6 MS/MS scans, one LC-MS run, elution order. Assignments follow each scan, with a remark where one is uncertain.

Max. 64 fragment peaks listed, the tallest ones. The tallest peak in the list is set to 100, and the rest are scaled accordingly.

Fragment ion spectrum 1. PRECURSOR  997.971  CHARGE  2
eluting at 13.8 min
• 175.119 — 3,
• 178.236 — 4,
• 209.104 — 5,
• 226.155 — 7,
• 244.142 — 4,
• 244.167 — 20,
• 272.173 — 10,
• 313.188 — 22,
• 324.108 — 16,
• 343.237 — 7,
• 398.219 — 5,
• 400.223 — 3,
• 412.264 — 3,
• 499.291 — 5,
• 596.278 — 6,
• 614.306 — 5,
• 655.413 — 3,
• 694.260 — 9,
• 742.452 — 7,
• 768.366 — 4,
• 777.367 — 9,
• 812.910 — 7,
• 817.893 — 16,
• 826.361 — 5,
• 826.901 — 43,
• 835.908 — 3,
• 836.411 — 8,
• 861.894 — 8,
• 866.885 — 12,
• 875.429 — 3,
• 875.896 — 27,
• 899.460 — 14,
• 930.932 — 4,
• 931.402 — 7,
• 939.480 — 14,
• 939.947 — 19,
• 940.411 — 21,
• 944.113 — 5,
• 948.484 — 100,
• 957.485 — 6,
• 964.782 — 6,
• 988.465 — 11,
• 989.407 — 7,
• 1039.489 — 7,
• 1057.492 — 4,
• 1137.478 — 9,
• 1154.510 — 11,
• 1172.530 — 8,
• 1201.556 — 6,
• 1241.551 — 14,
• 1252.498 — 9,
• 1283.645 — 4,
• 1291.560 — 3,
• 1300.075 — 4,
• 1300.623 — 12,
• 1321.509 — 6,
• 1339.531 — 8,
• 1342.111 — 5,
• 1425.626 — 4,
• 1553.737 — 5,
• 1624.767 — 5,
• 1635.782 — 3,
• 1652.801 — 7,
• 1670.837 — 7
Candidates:
* RS[Phospho]PSADQSLDDSPSKVPK isolated at M+1: 0.98
Fragment assignments: 948.48 [prec-H3PO4++] | 826.90 [b16-H3PO4++] | 875.90 [b16++] | 313.19 [PSK internal] | 244.17 [y2] | 324.11 [b2] | 1241.55 [b12-H3PO4] | 866.89 [b16-H2O++] | 1154.51 [b11-H3PO4] | 988.47 [prec-H2O++] | 777.37 [b15-H3PO4++] | 694.26 [b6] | 1252.50 [b11] | 1137.48 [b10] | 1339.53 [b12] | 343.24 [y3] | 742.45 [y7] | 1039.49 [b10-H3PO4] | 1652.80 [b16-H3PO4] | 226.16 [y2-H2O] | 1670.84 [y16] | 596.28 [b6-H3PO4] | 1321.51 [b12-H2O] | 1553.74 [b15-H3PO4] | 826.36 [b15++] | 1283.65 [y12-NH3] | 1425.63 [b14-H3PO4] | 655.41 [y6] | 400.22 [SPSK internal] | 875.43 [b17-H3PO4++]

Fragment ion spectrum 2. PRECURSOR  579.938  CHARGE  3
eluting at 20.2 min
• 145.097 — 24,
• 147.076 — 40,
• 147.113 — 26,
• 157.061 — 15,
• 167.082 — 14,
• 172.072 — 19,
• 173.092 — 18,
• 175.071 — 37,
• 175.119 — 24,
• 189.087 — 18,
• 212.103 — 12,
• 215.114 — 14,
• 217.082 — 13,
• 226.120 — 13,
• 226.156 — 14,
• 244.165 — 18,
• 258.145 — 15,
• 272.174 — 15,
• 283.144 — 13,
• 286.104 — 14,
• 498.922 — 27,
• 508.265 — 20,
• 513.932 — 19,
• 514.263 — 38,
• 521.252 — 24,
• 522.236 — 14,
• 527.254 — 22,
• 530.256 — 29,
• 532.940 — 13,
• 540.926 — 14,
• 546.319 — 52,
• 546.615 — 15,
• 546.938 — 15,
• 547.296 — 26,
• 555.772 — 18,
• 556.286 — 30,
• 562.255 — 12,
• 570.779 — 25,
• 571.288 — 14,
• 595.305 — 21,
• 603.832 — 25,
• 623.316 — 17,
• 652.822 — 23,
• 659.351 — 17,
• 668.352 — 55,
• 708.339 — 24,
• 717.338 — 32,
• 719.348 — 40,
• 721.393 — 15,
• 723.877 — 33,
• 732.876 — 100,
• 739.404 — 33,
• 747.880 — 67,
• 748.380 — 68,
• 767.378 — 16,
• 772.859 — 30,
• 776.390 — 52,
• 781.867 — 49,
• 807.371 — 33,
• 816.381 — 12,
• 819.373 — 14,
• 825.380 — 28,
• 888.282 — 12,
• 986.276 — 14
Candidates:
* SSEEDLRT[Phospho]PPRPVSS isolated at M+1: 0.95
Fragment assignments: 732.88 [y13-H3PO4++] | 668.35 [y12-H3PO4++] | 776.39 [y14-H3PO4++] | 546.32 [y10-H3PO4++] | 781.87 [y13++] | 147.08 [a2] | 514.26 [EDLR internal] | 175.07 [b2] | 739.40 [y7] | 807.37 [b14-H2O++] | 723.88 [b13-H3PO4++] | 717.34 [y12++] | 772.86 [b13++] | 530.26 [y9-NH3++] | 825.38 [y14++] | 603.83 [y11-H3PO4++] | 708.34 [y12-H2O++] | 652.82 [y11++] | 595.31 [y10++] | 189.09 [SE-CO internal] | 767.38 [b14-H3PO4++] | 157.06 [b2-H2O] | 721.39 [y7-H2O] | 546.94 [prec-H3PO4+++] | 286.10 [b3-H2O] | 217.08 [SE internal] | 816.38 [b14++]

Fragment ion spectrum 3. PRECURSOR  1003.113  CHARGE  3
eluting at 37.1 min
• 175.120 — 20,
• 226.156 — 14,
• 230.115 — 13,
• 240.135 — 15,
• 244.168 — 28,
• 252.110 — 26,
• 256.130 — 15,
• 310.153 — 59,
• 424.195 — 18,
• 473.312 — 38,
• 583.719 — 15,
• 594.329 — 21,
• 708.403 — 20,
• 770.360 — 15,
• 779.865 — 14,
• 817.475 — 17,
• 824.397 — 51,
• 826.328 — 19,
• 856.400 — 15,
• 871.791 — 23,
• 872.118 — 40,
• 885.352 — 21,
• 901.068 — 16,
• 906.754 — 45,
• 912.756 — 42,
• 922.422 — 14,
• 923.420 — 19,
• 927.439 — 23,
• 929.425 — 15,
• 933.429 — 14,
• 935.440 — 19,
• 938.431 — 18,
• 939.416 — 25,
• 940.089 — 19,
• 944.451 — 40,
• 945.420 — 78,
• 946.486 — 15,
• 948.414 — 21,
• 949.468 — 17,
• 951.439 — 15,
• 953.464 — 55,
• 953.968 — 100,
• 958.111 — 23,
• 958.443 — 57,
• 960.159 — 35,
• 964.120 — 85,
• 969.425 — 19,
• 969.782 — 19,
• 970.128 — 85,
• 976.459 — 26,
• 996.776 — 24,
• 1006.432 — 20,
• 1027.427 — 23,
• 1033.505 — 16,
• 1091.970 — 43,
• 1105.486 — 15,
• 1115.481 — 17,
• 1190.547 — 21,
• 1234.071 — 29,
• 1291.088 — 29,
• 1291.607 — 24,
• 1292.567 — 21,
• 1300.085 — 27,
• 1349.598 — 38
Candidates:
* TAHNSEADLEESFNEHELEPSS[Phospho]PKTK isolated at M+1: 0.75
* TAHNSEADLEESFNEHELEPS[Phospho]SPKTK isolated at M+1: 0.05
* other: 0.20
Fragment assignments for the first candidate: 970.13 [prec-H3PO4+++] | 945.42 [y24+++] | 310.15 [b3] | 824.40 [y7] | 1091.97 [b19++] | 473.31 [y4] | 1300.09 [y23-H3PO4++] | 939.42 [b9] | 996.78 [prec-H2O+++] | 1027.43 [b18++] | 826.33 [b8] | 935.44 [y8-H2O] | 424.20 [b4]

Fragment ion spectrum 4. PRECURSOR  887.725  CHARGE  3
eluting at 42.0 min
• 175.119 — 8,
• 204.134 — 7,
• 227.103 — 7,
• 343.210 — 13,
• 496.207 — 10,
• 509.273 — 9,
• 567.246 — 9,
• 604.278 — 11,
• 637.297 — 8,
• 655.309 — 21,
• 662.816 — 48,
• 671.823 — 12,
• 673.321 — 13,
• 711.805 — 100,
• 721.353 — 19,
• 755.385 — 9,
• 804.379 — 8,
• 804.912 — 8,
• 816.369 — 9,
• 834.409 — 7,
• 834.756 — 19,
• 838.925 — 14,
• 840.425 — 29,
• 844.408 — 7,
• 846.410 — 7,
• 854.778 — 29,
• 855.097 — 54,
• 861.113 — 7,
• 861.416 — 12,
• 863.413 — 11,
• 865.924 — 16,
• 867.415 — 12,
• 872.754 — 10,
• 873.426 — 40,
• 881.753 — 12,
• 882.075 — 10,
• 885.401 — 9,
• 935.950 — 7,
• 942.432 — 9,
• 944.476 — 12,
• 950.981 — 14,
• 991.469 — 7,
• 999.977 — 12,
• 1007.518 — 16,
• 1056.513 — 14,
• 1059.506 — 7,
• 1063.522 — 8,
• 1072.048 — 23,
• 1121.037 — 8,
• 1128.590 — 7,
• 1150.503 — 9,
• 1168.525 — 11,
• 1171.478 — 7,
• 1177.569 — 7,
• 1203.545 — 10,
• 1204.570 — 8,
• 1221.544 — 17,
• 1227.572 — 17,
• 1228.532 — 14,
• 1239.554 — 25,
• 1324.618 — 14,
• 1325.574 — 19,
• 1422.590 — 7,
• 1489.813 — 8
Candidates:
* PGTSTAGTPDGPEAPPGPDAS[Phospho]PDASFGK: 0.90
Fragment assignments: 711.81 [y14++] | 662.82 [y14-H3PO4++] | 1239.55 [b14] | 655.31 [b8-H2O] | 721.35 [y7] | 1325.57 [y13] | 1227.57 [y13-H3PO4] | 1221.54 [b14-H2O] | 1324.62 [y14-H3PO4] | 673.32 [b8] | 861.42 [y9-H3PO4] | 1168.53 [b13] | 496.21 [PDGPE internal] | 509.27 [y5] | 942.43 [b11] | 567.25 [PDGPEA internal] | 885.40 [b10] | 1150.50 [b13-H2O] | 1171.48 [y11] | 204.13 [y2] | 1422.59 [y14]

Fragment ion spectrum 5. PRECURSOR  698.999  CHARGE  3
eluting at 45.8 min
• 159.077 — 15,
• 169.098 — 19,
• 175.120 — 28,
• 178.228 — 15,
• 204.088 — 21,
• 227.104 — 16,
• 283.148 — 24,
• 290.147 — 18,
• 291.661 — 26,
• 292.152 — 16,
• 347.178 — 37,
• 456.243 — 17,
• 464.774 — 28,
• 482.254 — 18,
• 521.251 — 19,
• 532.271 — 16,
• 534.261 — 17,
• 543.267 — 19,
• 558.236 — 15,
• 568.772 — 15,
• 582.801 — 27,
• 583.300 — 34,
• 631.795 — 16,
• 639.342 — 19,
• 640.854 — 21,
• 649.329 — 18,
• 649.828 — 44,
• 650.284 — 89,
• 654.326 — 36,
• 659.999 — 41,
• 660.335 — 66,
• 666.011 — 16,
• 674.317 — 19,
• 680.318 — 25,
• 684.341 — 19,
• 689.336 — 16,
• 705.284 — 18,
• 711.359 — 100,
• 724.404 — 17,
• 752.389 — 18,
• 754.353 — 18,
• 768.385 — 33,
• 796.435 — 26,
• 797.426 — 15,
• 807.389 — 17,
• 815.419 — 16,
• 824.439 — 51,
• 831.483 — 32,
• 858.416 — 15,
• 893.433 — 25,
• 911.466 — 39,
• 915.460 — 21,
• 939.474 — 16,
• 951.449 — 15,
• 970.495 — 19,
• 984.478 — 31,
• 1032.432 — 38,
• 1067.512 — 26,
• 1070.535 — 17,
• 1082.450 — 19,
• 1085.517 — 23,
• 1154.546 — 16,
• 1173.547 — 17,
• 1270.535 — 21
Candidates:
* RNPNTQLSTS[Phospho]FDETYIK isolated at M+1: 0.80
* other: 0.20
Fragment assignments: 711.36 [b6] | 824.44 [b7] | 911.47 [b8] | 347.18 [b6-H2O++] | 583.30 [b5] | 768.39 [y6] | 984.48 [y8-H3PO4] | 283.15 [b5-H2O++] | 1085.52 [y9-H3PO4] | 1270.54 [y10] | 915.46 [y7] | 543.27 [y9-H3PO4++] | 1082.45 [y8] | 482.25 [b4] | 456.24 [b8++] | 292.15 [b5++] | 666.01 [prec-H3PO4+++]

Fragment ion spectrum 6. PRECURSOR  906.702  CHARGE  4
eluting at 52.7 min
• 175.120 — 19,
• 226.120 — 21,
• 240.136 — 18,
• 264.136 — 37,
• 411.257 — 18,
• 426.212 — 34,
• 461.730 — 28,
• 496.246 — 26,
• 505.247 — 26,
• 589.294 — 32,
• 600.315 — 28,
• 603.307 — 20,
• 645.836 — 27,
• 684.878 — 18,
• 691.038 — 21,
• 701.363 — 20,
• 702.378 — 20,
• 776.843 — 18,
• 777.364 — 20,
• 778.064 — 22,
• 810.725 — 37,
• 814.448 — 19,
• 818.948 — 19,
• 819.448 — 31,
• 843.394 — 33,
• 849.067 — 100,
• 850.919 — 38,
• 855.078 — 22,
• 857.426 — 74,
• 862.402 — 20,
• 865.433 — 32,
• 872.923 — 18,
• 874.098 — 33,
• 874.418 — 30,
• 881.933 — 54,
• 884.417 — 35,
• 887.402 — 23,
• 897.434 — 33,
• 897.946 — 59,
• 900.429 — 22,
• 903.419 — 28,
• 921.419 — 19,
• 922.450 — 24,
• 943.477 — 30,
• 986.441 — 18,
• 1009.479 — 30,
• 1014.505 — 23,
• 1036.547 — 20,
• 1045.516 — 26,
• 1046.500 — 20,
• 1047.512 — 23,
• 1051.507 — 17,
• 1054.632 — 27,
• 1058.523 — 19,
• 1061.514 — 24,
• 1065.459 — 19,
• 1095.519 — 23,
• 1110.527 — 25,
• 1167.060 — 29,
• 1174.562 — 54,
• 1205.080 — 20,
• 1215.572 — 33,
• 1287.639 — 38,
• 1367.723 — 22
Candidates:
* RHSGTSPQASPALLTEEGS[Phospho]PTAPTDPILKPEETK isolated at M+1: 0.80
* other: 0.20
Fragment assignments: 881.93 [b17++] | 426.21 [b8++] | 589.29 [b12++] | 819.45 [y15++ isotope] | 1009.48 [b10] | 1167.06 [y21++] | 461.73 [b9++] | 645.84 [b13++] | 1054.63 [y9] | 496.25 [b10-H2O++] | 505.25 [b10++] | 1110.53 [y20++] | 922.45 [b9] | 702.38 [b14++] | 603.31 [y5] | 818.95 [y15++]

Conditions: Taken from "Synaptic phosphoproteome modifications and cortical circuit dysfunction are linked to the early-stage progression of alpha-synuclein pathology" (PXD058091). The sample was obtained from Mus musculus. Recorded for this sample: strain: C57; material: sensorimotor cortex homogenate; treatment: alpha-synuclein preformed fibrils; time: 3 months post-injection; extract: phosphopeptide enrichment (PolyMAC). Protease used: trypsin. How were the spectra acquired? On Orbitrap Fusion Lumos, using HCD.